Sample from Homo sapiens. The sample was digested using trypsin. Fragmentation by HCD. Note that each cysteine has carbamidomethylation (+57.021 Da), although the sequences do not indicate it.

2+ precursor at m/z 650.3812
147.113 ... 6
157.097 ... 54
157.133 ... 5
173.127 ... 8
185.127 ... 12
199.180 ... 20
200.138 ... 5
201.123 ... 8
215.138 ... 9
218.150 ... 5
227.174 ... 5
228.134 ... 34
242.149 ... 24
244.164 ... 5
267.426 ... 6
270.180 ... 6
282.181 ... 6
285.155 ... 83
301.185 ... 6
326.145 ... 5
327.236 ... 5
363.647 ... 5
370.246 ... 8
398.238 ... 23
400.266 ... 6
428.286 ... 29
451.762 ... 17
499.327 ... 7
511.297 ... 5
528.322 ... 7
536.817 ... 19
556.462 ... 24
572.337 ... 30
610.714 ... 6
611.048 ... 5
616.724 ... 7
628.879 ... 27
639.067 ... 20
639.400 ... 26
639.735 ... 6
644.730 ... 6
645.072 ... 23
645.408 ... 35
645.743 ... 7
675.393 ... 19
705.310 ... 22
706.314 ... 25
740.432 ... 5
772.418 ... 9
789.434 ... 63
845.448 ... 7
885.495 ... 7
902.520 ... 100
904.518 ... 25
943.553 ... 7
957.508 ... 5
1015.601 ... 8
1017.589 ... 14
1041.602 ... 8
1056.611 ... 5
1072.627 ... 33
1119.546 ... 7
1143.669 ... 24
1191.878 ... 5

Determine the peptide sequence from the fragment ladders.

Precursor m/z 650.3812, charge 2+, neutral mass 1298.748 Da.

y series, reading in from the C-terminus, initial value water plus a proton (19.018):
y1 147.113: +128.095 = K
y2 244.164: +97.051 = P
y3 400.266: +156.102 = R
y4 528.322: +128.056 = Q
y5 675.393: +147.071 = F
y6 789.434: +114.041 = N
y7 902.520: +113.086 = L/I
y8 1015.601: +113.081 = L/I
y9 1072.627: +57.026 = G
y10 1143.669: +71.042 = A
What remains between the final y ion and the whole peptide (MH+)? 156.09 = maybe R, or G + V; order not shown

The b ions, taken from the N-terminus, build up from a proton (1.007):
b(n) 157.097: +156.090 = maybe R, or G + V; order not shown
b(n) 228.134: +71.037 = A
b(n) 285.155: +57.021 = G
b(n) 398.238: +113.083 = L/I

These steps get as far as {156.090}AGLLNFQRPK, leaving the gaps open. L is written for L/I.

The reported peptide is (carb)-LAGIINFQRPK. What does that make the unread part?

(carb)-L weighs 156.090, for the gap of 156.090.
The peptide's calculated mass is 1298.746 Da.

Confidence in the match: 0.99
Peak identities: 147.113 y1 +K, 244.164 y2 +P, 400.266 y3 +R, 528.322 y4 +Q, 675.393 y5 +F, 789.434 y6 +N, 902.520 y7 +I, 451.762 y7++, 1015.601 y8 +I, 1072.627 y9 +G, 536.817 y9++, 1143.669 y10 +A, 572.337 y10++, 157.097 b1 +(carb)-L, 228.134 b2 +A, 285.155 b3 +G, 398.238 b4 +I, 511.297 y4-NH3, 772.418 y6-NH3, 885.495 y7-NH3, 200.138 a2, 370.246 a4, 199.180 int. II-CO, 227.174 int. II, 242.149 int. AGI